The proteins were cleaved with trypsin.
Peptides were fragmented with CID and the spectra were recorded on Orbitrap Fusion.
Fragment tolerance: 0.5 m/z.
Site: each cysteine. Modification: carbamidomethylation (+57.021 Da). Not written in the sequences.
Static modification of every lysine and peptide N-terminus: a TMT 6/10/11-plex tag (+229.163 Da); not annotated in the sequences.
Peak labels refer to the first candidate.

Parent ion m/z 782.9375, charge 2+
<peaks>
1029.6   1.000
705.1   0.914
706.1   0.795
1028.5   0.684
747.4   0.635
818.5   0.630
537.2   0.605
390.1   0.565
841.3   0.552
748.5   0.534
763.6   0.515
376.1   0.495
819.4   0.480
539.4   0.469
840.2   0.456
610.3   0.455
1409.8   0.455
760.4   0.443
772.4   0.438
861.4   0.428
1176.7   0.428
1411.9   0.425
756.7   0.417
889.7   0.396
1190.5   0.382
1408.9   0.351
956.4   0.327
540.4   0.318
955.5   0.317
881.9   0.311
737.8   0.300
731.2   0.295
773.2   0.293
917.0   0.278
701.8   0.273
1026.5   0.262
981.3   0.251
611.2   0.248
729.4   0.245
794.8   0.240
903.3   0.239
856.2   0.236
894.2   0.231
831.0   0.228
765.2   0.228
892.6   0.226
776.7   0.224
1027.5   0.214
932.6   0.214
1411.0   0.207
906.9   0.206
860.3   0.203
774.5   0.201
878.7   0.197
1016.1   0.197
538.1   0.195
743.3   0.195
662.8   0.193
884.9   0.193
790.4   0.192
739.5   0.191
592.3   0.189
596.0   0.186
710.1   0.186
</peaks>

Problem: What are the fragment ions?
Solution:
- y1, 376.1
- y2, 539.4
- y3, 610.3
- y4, 747.4
- y5, 860.3
- y7, 1028.5
- b1, 390.1
- b2, 537.2
- b5, 818.5
- b6, 955.5
- b7, 1026.5
- y3-18, 592.3
- a5, 790.4
- b2 M+1, 538.1
- b7 M+1, 1027.5

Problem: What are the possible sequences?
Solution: CFPAIHAYK (very high, 99%)